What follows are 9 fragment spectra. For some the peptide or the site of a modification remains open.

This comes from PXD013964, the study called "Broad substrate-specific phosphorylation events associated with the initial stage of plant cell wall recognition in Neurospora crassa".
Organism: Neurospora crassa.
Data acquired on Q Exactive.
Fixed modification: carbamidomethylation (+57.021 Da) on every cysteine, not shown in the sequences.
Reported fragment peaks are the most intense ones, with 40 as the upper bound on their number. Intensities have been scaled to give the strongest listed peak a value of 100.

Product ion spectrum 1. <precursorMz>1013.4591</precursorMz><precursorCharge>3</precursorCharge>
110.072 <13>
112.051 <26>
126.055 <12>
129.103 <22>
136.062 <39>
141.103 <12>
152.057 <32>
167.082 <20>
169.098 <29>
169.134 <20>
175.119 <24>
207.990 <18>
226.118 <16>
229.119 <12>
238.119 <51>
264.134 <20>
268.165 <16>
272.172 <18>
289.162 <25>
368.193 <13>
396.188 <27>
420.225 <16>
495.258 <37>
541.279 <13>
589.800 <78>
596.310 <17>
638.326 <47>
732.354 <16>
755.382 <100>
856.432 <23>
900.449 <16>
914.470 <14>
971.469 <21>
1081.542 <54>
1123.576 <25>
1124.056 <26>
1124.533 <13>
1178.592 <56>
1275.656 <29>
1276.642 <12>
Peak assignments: none made
Ranking: no confident match

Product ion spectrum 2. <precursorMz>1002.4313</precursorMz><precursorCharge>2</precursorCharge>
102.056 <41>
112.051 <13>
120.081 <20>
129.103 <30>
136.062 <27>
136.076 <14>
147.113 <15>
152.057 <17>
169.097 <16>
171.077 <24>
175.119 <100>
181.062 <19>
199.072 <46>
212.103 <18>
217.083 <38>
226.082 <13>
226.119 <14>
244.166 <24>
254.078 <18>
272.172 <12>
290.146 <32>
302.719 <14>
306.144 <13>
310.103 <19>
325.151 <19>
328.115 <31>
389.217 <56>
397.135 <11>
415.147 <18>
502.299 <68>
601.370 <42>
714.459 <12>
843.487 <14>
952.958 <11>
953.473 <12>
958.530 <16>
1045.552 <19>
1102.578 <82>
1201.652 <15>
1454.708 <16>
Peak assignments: none made
Ranking: unknown

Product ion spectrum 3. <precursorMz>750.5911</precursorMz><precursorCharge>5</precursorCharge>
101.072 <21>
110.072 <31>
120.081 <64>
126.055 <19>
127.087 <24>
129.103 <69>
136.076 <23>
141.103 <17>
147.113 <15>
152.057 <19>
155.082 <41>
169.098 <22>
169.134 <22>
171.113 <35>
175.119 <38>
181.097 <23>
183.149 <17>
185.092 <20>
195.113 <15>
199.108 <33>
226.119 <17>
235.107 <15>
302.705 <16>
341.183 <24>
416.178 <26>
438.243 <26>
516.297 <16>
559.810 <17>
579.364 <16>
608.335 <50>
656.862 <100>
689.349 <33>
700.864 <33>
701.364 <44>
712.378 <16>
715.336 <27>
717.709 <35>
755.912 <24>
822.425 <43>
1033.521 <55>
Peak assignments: none made
Ranking: unassigned

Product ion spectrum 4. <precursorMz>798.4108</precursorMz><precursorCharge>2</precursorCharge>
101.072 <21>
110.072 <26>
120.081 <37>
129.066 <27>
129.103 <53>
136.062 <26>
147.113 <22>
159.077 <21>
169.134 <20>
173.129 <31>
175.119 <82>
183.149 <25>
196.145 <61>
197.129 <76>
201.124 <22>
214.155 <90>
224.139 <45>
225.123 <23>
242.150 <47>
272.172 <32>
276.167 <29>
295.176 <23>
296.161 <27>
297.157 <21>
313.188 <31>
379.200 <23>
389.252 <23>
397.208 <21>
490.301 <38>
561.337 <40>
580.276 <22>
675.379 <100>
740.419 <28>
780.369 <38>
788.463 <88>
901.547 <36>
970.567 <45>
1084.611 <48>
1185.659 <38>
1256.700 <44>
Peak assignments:
175.119	y1
276.167	y2
389.252	y3
490.301	y4
561.337	y5
675.379	y6
788.463	y7
901.547	y8
242.150	b2
313.188	b3
970.567	y9-98
1084.611	y10-98
1185.659	y11-98
1256.700	y12-98
224.139	b2-18
225.123	b2-17
295.176	b3-18
296.161	b3-17
397.208	b4-17
101.072	a1
214.155	a2
Ranking:
* QLATNS(ph)LLNATLTR 0.99
Precursor mass error: -0.6 ppm
Matched intensity: 61%
Residues the ladder does not order: Q1-L2, T4-S6

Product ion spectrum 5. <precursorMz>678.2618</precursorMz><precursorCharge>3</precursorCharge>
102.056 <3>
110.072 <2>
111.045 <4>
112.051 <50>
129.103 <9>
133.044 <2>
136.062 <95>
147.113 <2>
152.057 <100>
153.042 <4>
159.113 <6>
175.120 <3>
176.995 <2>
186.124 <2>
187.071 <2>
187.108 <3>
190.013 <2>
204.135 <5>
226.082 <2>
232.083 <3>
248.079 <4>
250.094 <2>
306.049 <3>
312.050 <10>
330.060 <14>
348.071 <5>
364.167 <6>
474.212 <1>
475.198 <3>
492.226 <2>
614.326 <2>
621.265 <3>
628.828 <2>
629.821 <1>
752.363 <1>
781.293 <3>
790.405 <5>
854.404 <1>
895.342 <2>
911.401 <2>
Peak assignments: none made
Ranking: no peptide assigned

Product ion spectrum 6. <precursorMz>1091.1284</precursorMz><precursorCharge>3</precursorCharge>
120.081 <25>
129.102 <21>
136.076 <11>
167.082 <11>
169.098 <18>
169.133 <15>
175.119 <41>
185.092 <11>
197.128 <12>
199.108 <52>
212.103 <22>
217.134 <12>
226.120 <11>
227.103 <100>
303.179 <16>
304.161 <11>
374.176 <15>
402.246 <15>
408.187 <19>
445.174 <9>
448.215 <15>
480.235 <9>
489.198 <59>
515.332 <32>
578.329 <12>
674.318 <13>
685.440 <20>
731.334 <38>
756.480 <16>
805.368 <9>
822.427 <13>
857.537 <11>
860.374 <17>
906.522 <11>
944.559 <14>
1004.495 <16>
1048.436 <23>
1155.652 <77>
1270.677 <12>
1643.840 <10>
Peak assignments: none made
Ranking: no peptide assigned

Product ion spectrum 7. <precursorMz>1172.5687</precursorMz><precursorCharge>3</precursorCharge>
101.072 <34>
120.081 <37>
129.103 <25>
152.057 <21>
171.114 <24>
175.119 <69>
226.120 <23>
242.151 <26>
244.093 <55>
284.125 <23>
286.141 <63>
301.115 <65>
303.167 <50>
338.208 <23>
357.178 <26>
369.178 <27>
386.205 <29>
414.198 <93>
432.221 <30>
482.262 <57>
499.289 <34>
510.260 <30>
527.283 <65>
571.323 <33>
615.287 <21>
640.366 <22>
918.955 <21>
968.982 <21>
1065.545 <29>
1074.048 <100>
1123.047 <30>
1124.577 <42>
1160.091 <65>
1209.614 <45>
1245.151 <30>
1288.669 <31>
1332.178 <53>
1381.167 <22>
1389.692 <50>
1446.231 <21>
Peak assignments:
175.119	y1
432.221	y3
1123.047	y21(2+)
1381.167	y27(2+)
171.114	b2
286.141	b3
414.198	b4
527.283	b5
640.366	b6
615.287	y5-98
968.982	y19-98(2+)
1074.048	y21-98(2+)
1124.577	y22-98(2+)
1160.091	y23-98(2+)
1209.614	y24-98(2+)
1245.151	y25-98(2+)
1288.669	y26-98(2+)
1332.178	y27-98(2+)
1389.692	y28-98(2+)
1446.231	y29-98(2+)
510.260	b5-17
386.205	a4
499.289	a5
242.151	int(QL)
244.093	int(DQ)
301.115	int(GDQ)
357.178	int(DQL)
101.072	imm. Q
120.081	imm. F
Ranking:
* LGDQLLDSSAVATPLTGAGGSSTFSLVTRNS(ph)QER 0.55
* LGDQLLDSSAVATPLTGAGGSS(ph)TFSLVTRNSQER 0.10
* LGDQLLDSSAVATPLTGAGGSSTFS(ph)LVTRNSQER 0.10
* LGDQLLDSSAVATPLTGAGGS(ph)STFSLVTRNSQER 0.10
The fragments leave the site open.

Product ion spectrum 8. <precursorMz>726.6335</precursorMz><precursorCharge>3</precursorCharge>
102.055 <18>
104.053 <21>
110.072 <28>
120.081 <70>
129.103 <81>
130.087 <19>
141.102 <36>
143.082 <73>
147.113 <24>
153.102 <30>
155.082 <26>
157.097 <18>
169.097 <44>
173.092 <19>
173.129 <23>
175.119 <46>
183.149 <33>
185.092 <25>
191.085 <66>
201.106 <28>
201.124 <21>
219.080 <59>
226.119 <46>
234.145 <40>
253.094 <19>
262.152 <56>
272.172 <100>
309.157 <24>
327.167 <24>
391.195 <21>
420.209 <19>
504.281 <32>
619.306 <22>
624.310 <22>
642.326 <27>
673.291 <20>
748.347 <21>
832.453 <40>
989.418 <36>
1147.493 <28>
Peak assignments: none made
Ranking: none found

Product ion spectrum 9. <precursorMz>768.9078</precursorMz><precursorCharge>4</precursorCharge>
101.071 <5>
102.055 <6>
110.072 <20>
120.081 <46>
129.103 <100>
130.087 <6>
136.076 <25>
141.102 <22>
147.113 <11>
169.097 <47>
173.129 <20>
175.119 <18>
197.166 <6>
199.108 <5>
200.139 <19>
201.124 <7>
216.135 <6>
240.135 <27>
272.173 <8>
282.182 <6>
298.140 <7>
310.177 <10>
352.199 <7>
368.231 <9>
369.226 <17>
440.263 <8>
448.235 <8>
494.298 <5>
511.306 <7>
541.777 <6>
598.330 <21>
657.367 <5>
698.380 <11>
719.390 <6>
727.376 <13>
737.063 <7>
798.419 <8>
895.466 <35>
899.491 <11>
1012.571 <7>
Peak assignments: none made
Ranking: not identified